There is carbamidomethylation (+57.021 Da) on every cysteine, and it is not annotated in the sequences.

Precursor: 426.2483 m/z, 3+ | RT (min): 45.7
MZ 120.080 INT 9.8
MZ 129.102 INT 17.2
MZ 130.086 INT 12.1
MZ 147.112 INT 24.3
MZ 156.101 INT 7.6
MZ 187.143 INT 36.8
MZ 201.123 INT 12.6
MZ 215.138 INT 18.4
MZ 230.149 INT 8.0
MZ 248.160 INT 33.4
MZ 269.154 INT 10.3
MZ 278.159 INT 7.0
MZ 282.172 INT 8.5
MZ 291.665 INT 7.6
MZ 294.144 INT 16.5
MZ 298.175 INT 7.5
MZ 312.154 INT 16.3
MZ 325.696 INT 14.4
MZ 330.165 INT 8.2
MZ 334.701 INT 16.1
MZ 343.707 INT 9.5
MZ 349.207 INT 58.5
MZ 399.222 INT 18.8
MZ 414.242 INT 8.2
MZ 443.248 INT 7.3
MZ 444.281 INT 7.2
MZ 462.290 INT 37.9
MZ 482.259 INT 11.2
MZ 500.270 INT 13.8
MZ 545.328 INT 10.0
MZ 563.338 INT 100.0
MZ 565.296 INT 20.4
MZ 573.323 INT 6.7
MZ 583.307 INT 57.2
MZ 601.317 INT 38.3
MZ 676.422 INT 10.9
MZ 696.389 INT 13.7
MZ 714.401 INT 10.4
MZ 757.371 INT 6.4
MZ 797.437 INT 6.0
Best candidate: EK[Lactyl]IGTITLTTK (confidence 45%)
Peaks accounted for: 129.102 is y1-H2O; 130.086 is y1-NH3; 147.112 is y1; 187.143 is internal TI-CO; 215.138 is internal TI; 230.149 is y2-H2O; 248.160 is y2; 282.172 is y5^2; 312.154 is b2-H2O; 330.165 is b2; 349.207 is y3; 399.222 is b7-H2O^2; 443.248 is b3; 444.281 is y4-H2O; 462.290 is y4; 482.259 is b4-H2O; 500.270 is b4; 545.328 is y5-H2O; 563.338 is y5; 573.323 is a5; 583.307 is b5-H2O; 601.317 is b5; 676.422 is y6; 696.389 is b6-H2O; 714.401 is b6; 797.437 is b7-H2O

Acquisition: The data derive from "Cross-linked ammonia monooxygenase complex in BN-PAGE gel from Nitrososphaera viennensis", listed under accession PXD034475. The sample analysed here came from Nitrososphaera viennensis EN76. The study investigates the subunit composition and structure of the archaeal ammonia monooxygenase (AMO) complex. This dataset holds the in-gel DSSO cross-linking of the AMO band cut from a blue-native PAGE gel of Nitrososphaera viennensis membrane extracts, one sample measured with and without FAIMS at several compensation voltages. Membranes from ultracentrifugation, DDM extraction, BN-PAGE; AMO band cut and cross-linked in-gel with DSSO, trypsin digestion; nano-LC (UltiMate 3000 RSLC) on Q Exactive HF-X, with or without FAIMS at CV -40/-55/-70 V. The sample: strain: EN76; material: membrane protein complex (ammonia monooxygenase band); treatment: DSSO cross-linking; medium: freshwater medium with ammonium chloride and pyruvate, continuous culture; extract: DDM membrane extract, BN-PAGE band 7. Proteins were digested with trypsin. Peptides were fragmented with HCD.